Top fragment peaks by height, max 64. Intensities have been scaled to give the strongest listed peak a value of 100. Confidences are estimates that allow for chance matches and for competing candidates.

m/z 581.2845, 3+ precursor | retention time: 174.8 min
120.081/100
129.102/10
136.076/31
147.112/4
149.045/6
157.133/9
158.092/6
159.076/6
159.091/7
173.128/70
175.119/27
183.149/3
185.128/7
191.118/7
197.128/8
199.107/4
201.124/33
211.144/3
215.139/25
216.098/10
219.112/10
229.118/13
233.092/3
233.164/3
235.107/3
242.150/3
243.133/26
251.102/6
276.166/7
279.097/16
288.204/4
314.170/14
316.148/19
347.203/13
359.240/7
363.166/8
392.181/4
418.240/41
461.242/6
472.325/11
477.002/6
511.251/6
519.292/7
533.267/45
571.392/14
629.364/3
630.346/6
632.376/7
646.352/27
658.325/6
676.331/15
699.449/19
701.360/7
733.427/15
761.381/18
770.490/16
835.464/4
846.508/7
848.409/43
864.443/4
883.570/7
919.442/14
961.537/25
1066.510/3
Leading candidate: LEAFSQFASDLDAATR, very high, 99%
Molecular formula: C76H116N20O27; Calculated mass: 1740.8319 Da; Observed mass: 1740.832 Da; Specificity: one end was not made by the enzyme
Peak identities: 175.119 y1 | 276.166 y2 | 347.203 y3 | 418.240 y4 | 533.267 y5 | 646.352 y6 | 761.381 y7 | 848.409 y8 | 919.442 y9 | 1066.510 y10 | 243.133 b2 | 314.170 b3 | 461.242 b4 | 676.331 b6 | 158.092 y1-NH3 | 658.325 b6-H2O | 215.139 a2 | 159.076 int. AS | 191.118 int. AF-CO | 201.124 int. DL-CO | 216.098 int. SQ | 219.112 int. AF | 229.118 int. DL | 235.107 int. FS | 316.148 int. SDL | 363.166 int. FSQ | 120.081 Imm-F

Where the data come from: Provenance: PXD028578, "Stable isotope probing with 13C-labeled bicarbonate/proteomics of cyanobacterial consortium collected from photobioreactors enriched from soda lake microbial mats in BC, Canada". Species of origin: Phormidium sp. OSCR. Sample conditions: material: cell pellet; treatment: 13C-bicarbonate (2% 13C); setting: stirred photobioreactor, 16:8 h light:dark. Enzyme: trypsin. MS instrument: Q Exactive | fragmentation: HCD.